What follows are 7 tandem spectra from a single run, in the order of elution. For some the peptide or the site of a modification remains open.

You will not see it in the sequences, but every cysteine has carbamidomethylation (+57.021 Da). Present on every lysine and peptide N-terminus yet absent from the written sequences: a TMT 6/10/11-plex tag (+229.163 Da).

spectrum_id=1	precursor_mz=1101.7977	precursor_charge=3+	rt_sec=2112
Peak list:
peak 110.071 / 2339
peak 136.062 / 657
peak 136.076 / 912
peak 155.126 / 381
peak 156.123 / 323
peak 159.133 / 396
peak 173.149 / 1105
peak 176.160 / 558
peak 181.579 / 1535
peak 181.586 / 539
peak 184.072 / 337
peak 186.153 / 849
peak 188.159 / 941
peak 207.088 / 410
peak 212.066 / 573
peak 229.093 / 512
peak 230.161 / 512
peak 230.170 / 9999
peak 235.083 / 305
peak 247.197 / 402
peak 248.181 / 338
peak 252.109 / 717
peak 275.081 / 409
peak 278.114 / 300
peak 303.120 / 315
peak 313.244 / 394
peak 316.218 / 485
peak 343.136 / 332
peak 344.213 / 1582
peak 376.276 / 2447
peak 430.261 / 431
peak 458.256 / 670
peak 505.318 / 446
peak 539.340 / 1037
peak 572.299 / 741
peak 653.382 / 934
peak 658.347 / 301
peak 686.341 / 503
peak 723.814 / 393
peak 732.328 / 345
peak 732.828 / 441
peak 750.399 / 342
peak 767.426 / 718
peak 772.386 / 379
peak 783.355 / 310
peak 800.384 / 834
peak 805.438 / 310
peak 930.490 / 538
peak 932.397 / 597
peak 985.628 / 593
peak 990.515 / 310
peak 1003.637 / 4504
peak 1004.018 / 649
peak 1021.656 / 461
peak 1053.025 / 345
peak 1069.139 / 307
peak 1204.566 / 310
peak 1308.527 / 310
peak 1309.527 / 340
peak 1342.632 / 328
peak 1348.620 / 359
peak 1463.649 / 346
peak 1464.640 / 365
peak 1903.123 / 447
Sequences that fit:
#1 NNNNNYRNDDSES(+79.97)NHNCYNNYK at M+2	50%
#2 NNNNNYRNDDS(+79.97)ESNHNCYNNYK at M+2	50%
The fragments leave the site open.
Assignments for the first candidate:
- 110.071: H immonium
- 136.076: Y immonium
- 230.170: cleaved tag
- 316.218: a1
- 343.136: int NNN
- 344.213: b1
- 376.276: y1
- 430.261: a2
- 458.256: b2
- 539.340: y2
- 572.299: b3
- 653.382: y3
- 658.347: a4
- 686.341: b4
- 723.814: b10-NH3 2+
- 732.328: b10 2+
- 732.828: b10 2+ iso1
- 750.399: y4-NH3
- 767.426: y4
- 772.386: a5
- 783.355: b5-NH3
- 800.384: b5
- 930.490: y5
- 1204.566: y7
- 1308.527: y18 2+
- 1348.620: b9
- 1463.649: b10

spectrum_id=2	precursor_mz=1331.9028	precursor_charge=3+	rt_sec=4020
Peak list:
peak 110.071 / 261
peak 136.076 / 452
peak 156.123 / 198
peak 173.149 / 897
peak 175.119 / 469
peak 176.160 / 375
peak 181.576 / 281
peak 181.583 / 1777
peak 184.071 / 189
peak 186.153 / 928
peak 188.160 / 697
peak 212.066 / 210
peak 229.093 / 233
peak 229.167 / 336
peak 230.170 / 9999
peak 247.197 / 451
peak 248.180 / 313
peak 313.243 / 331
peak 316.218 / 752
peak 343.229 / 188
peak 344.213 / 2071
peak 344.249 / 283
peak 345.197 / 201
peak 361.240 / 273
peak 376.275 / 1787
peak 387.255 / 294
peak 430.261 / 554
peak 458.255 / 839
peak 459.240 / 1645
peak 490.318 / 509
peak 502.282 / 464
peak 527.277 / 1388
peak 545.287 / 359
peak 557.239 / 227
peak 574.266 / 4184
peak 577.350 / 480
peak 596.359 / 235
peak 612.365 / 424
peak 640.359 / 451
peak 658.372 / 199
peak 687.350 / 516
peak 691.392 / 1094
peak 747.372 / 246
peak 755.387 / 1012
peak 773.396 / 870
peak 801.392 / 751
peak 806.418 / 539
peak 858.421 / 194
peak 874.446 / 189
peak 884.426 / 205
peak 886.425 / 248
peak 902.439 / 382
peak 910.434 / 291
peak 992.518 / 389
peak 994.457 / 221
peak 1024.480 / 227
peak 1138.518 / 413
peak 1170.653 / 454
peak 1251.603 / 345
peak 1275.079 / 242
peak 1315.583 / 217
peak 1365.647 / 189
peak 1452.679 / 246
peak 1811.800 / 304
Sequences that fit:
#1 NDDINTY(+79.97)SSCKDDMNNSDDEESVDNSNK at M+1	30%
#2 NDDINTYS(+79.97)SCKDDMNNSDDEESVDNSNK at M+1	25%
#3 NDDINTYSSCKDDMNNS(+79.97)DDEESVDNSNK at M+1	20%
#4 NDDINTYSS(+79.97)CKDDMNNSDDEESVDNSNK at M+1	15%
The fragments leave the site open.
Assignments for the first candidate:
- 136.076: Y immonium
- 230.170: cleaved tag
- 316.218: a1
- 344.213: b1
- 376.275: y1
- 459.240: b2
- 490.318: y2
- 557.239: b3-NH3
- 574.266: b3
- 577.350: y3
- 687.350: b4
- 691.392: y4
- 773.396: a5
- 801.392: b5
- 806.418: y5
- 874.446: a6
- 884.426: b6-H2O
- 902.439: b6
- 992.518: y7

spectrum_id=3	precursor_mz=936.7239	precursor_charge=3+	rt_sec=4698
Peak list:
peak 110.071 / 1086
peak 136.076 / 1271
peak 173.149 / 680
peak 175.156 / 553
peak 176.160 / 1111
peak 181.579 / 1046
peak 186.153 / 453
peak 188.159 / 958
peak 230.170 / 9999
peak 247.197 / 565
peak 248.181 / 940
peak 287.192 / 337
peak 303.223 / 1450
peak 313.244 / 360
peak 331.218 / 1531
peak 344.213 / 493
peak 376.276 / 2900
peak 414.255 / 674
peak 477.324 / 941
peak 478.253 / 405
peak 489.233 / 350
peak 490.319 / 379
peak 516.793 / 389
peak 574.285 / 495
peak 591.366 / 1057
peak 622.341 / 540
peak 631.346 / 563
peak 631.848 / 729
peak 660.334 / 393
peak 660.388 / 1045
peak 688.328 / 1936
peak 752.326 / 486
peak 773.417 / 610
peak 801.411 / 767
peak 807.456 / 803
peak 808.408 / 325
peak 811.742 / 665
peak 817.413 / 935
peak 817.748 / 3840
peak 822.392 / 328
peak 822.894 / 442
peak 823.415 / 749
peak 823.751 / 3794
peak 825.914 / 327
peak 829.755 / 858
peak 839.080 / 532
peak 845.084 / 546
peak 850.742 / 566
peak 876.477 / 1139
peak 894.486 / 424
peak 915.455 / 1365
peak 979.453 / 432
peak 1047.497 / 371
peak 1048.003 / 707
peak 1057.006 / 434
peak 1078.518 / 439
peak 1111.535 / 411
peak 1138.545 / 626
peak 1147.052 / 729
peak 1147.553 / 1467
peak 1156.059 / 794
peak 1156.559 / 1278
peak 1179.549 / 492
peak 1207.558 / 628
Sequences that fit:
#1 TM(+15.99)CNINY(+79.97)EGAT(+79.97)RSFS(+79.97)NTK	70%
#2 TM(+15.99)CNINY(+79.97)EGATRS(+79.97)FS(+79.97)NTK	15%
#3 TM(+15.99)CNINYEGAT(+79.97)RS(+79.97)FS(+79.97)NTK	10%
The fragments leave the site open.
Assignments for the first candidate:
- 136.076: Y immonium
- 230.170: cleaved tag
- 303.223: a1
- 331.218: b1
- 376.276: y1
- 414.255: b2-CH4SO
- 477.324: y2
- 478.253: b2
- 574.285: b3-CH4SO
- 591.366: y3
- 660.388: y4-H3PO4
- 688.328: b4-CH4SO
- 752.326: b4
- 801.411: b5-CH4SO
- 807.456: y5-H3PO4
- 894.486: y6-H3PO4
- 915.455: b6-CH4SO
- 979.453: b6

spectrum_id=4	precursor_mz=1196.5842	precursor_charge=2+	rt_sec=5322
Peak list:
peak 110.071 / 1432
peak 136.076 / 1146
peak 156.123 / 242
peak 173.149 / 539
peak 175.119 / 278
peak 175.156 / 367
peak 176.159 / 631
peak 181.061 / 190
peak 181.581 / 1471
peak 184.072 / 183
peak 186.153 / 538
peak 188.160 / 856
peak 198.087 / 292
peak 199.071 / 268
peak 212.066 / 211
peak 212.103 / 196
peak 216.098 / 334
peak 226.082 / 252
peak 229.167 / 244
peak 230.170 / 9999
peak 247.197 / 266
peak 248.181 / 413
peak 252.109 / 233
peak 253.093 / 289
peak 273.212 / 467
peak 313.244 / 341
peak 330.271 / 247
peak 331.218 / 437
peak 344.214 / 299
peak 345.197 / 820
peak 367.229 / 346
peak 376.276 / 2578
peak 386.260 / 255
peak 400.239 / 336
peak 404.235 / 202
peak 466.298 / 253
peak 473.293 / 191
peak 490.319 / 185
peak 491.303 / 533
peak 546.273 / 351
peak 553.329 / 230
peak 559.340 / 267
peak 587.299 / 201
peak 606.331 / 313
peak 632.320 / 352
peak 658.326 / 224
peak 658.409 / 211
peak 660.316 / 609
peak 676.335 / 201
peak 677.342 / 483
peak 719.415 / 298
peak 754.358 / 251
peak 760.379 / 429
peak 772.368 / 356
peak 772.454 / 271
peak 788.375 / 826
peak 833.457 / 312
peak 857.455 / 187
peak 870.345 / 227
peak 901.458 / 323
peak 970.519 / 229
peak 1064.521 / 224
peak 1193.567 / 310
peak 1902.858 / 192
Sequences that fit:
#1 DSNNQLYELTNNVS(+79.97)NK at M+1	95%
Share of listed intensity explained: 53%
Assignments:
- 136.076: Y immonium
- 230.170: cleaved tag
- 345.197: b1
- 376.276: y1
- 404.235: a2
- 473.293: y2-NH3
- 490.319: y2
- 546.273: b3
- 559.340: y3-H3PO4
- 632.320: a4
- 658.409: y4-H3PO4
- 660.316: b4
- 760.379: a5
- 772.454: y5-H3PO4
- 788.375: b5
- 901.458: b6
- 1064.521: b7
- 1193.567: b8

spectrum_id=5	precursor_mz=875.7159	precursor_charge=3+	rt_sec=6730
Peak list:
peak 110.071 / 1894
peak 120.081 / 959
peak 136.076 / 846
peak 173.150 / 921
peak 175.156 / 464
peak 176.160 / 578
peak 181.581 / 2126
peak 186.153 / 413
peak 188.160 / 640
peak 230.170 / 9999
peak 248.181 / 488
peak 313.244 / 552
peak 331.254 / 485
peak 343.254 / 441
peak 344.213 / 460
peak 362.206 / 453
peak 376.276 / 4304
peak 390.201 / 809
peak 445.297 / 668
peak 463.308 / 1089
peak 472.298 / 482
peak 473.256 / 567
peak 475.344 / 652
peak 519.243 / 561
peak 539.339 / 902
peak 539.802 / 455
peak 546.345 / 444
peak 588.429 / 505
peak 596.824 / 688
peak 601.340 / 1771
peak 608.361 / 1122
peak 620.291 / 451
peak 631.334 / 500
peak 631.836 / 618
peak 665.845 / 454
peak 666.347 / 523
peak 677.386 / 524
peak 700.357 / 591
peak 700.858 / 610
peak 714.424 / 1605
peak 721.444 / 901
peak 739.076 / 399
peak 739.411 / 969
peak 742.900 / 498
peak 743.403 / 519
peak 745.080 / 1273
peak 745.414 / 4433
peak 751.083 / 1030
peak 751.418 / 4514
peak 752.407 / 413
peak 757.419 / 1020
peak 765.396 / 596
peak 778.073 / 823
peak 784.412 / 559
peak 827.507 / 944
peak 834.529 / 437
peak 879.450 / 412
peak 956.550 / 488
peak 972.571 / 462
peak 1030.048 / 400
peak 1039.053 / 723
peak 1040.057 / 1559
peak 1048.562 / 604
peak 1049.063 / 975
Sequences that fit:
#1 CETTKNS(+79.97)S(+79.97)S(+79.97)LLS(+79.97)YK	98%
Share of listed intensity explained: 34%; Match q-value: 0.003
Assignments:
- 136.076: Y immonium
- 230.170: cleaved tag
- 362.206: a1
- 376.276: y1
- 390.201: b1
- 519.243: b2
- 539.339: y2
- 539.802: b5 2+
- 596.824: b6 2+
- 608.361: y3-H3PO4
- 620.291: b3
- 631.334: b7-H3PO4 2+
- 631.836: b7-H3PO4 2+ iso1
- 721.444: y4-H3PO4
- 834.529: y5-H3PO4

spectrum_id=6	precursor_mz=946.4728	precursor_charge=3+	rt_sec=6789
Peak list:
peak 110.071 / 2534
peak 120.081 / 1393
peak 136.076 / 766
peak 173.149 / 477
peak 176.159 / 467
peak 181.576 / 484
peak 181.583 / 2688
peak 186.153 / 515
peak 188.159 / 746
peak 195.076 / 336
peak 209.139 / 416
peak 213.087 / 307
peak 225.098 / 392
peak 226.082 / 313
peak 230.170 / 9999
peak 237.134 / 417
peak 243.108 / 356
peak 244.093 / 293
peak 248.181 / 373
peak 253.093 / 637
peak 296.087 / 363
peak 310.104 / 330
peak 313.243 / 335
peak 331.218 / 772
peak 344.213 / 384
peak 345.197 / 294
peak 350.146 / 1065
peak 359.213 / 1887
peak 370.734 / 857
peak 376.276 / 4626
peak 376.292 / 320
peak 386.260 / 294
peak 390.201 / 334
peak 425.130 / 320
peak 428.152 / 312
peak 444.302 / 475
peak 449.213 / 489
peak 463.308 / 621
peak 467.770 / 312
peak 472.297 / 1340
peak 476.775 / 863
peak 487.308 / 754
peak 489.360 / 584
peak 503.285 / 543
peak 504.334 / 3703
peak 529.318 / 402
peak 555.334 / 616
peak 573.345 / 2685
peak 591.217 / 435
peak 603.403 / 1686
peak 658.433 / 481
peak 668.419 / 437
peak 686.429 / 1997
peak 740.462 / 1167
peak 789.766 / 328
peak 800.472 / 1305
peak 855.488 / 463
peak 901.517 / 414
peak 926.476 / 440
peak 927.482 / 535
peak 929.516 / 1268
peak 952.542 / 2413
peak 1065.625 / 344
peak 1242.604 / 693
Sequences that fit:
#1 EITINEES(+79.97)DFN(+0.98)GIIPDHVQK	85%
Share of listed intensity explained: 78%
Assignments:
- 110.071: H immonium
- 120.081: F immonium
- 209.139: int HV-CO
- 213.087: int PD
- 225.098: int DH-CO
- 226.082: int NE-H2O
- 230.170: cleaved tag
- 237.134: int HV
- 244.093: int NE
- 253.093: int DH
- 331.218: a1
- 350.146: int PDH
- 359.213: b1
- 370.734: y4 2+
- 376.276: y1
- 444.302: a2
- 449.213: int PDHV
- 467.770: y6-H2O 2+
- 472.297: b2
- 476.775: y6 2+
- 487.308: y2-NH3
- 504.334: y2
- 555.334: b3-H2O
- 573.345: b3
- 603.403: y3
- 658.433: a4
- 668.419: b4-H2O
- 686.429: b4
- 740.462: y4
- 800.472: b5
- 855.488: y5
- 901.517: a6
- 929.516: b6
- 952.542: y6
- 1065.625: y7
- 1242.604: b9-H3PO4

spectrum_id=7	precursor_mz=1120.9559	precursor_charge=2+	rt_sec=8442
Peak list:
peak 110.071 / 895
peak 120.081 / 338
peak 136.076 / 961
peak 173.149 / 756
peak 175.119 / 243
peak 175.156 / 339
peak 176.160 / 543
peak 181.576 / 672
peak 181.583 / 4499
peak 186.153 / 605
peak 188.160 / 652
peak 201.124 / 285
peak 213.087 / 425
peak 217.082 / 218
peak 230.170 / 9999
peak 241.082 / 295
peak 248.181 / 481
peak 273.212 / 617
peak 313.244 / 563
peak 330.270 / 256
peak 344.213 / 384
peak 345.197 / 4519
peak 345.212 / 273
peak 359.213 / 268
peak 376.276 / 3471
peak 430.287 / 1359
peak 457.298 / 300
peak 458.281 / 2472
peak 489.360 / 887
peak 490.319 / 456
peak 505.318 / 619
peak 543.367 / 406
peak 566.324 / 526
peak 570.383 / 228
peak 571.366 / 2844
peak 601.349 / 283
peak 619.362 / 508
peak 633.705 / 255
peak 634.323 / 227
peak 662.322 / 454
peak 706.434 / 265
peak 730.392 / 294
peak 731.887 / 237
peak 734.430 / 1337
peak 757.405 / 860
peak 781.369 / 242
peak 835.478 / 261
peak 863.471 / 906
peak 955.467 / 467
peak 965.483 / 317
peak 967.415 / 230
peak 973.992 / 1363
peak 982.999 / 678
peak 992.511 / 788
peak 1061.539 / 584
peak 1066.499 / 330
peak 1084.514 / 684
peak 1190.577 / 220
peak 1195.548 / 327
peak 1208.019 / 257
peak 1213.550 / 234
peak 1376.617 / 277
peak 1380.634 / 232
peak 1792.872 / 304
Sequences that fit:
#1 DILYEES(+79.97)ES(+79.97)S(+79.97)NEK	98%
Share of listed intensity explained: 57%; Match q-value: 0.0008
Assignments:
- 136.076: Y immonium
- 230.170: cleaved tag
- 345.197: b1
- 376.276: y1
- 430.287: a2
- 458.281: b2
- 505.318: y2
- 543.367: a3
- 571.366: b3
- 601.349: y3-H2O
- 619.362: y3
- 706.434: a4
- 734.430: b4
- 835.478: a5
- 863.471: b5
- 992.511: b6
- 1061.539: b7-H3PO4
- 1190.577: b8-H3PO4

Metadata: The sample under study is from Plasmodium falciparum 3D7. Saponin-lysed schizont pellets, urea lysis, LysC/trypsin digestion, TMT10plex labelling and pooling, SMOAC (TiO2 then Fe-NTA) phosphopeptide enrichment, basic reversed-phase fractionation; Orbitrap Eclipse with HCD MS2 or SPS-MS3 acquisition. Experimental condition: strain: 3D7 DiCre PP7-HA:loxP; material: schizonts (saponin-lysed parasite pellet); medium: RPMI 1640 with Albumax II in human erythrocytes; extract: SMOAC phosphopeptide enrichment, basic reversed-phase fractionation; tmt channels: vehicle (DMSO) vs rapamycin-induced PP7 disruption, 5 each; fraction: fraction 4. Digestion was done with trypsin. Instrument = Orbitrap Eclipse; fragmentation = HCD.